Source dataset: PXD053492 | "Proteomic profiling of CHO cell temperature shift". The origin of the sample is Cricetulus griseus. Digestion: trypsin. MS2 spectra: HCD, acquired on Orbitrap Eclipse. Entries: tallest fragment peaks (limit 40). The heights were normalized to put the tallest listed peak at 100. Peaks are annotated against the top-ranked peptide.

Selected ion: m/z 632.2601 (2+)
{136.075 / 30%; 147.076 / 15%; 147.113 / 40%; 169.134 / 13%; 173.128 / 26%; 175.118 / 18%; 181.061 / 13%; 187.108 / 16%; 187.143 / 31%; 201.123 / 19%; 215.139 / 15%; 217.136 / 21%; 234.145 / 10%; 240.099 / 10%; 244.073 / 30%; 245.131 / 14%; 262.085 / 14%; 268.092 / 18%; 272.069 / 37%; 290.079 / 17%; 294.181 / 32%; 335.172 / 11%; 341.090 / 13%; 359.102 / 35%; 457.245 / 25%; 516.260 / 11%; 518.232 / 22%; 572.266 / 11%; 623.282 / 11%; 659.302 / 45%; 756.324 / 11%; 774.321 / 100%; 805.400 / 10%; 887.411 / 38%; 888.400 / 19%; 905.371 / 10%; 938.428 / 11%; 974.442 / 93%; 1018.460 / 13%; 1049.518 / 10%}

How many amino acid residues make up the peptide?
Number of residues: 10.

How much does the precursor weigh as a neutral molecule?
Computed: 1262.506 Da. Method: (m/z − 1.00728) × 2.

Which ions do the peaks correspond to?
y1 147.113 | y2 294.181 | y3 457.245 | y4 572.266 | y5 659.302 | y6 774.321 | y7 887.411 | y8 974.442 | b2 290.079 | y6-H2O 756.324 | b2-H2O 272.069 | b3-H2O 359.102 | a2 262.085 | int. SL-CO 173.128 | int. SL 201.123 | imm. Y 136.075

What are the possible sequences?
#1 EC[+57.0215]SLDSDYFK, probability 99%

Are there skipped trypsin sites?
No, none.

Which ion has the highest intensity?
The signal at m/z 774.321 corresponds to y6, namely the last 6 residues (DSDYFK), charge 1+.